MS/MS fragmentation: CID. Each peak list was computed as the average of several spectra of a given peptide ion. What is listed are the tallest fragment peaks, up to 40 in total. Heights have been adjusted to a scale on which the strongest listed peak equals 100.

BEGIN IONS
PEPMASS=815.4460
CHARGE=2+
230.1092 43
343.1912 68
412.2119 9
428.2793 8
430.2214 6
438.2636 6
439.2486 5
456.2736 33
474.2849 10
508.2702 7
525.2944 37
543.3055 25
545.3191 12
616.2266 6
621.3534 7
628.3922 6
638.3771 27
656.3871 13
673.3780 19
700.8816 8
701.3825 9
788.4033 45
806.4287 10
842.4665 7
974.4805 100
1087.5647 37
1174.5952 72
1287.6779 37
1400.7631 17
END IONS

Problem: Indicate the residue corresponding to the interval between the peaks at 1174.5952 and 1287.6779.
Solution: The gap amounts to 113.0827; the matching residue is leucine or isoleucine (L/I) at residue mass 113.0841.

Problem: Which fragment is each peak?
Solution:
474.2849 → y4
545.3191 → y5
673.3780 → y6
788.4033 → y7
974.4805 → y8
1087.5647 → y9
1174.5952 → y10
1287.6779 → y11
1400.7631 → y12
700.8816 → y12(2+)
230.1092 → b2
343.1912 → b3
456.2736 → b4
543.3055 → b5
656.3871 → b6
842.4665 → b7
438.2636 → b4-H2O
439.2486 → b4-NH3
525.2944 → b5-H2O
638.3771 → b6-H2O
428.2793 → a4
628.3922 → a6
806.4287 → precursor-H2O(2+)
701.3825 → y12(2+) 13C

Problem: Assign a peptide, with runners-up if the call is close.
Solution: TQILSIWDQADIVK, probability 0.99

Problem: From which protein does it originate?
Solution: Fructokinase-1 (FRK1, Q6XZ79), residues 184 to 197.

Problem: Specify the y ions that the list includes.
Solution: y4, y5, y6, y7, y8, y9, y10, y11 and y12.